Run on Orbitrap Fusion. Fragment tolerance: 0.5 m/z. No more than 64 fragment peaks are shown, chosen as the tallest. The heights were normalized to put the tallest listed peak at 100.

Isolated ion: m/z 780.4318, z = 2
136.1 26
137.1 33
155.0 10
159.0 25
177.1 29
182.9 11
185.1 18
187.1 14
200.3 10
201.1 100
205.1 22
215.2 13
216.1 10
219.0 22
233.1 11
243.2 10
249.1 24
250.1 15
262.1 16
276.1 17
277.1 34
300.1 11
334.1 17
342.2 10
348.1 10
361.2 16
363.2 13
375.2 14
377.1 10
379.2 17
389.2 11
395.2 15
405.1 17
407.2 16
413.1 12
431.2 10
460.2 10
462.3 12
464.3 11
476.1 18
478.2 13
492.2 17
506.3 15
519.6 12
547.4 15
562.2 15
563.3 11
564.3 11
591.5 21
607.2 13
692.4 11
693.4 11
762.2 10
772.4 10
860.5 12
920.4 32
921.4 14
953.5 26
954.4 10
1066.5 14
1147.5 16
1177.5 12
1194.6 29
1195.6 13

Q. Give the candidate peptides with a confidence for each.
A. LK[Label:13C(6)15N(2)]EIVTNFLAGFEA
Posterior probability: 99%

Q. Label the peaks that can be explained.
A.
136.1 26 ?
137.1 33 ?
155.0 10 ?
159.0 25 ?
177.1 29 ?
182.9 11 ?
185.1 18 ?
187.1 14 ?
200.3 10 ?
201.1 100 y2-H2O
205.1 22 ?
215.2 13 ?
216.1 10 ?
219.0 22 y2
233.1 11 b2-NH3
243.2 10 ?
249.1 24 ?
250.1 15 b2
262.1 16 ?
276.1 17 ?
277.1 34 ?
300.1 11 ?
334.1 17 ?
342.2 10 ?
348.1 10 y3-H2O
361.2 16 b3-H2O
363.2 13 ?
375.2 14 ?
377.1 10 ?
379.2 17 b3
389.2 11 ?
395.2 15 ?
405.1 17 y4-H2O
407.2 16 ?
413.1 12 ?
431.2 10 ?
460.2 10 ?
462.3 12 ?
464.3 11 a4
476.1 18 y5-H2O
478.2 13 ?
492.2 17 b4
506.3 15 ?
519.6 12 ?
547.4 15 ?
562.2 15 ?
563.3 11 ?
564.3 11 ?
591.5 21 b5
607.2 13 y6
692.4 11 b6
693.4 11 ?
762.2 10 ?
772.4 10 ?
860.5 12 ?
920.4 32 ?
921.4 14 ?
953.5 26 b8
954.4 10 b8 isotope
1066.5 14 b9
1147.5 16 ?
1177.5 12 b11-NH3
1194.6 29 b11
1195.6 13 b11 isotope

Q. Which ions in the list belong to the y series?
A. y2 and y6.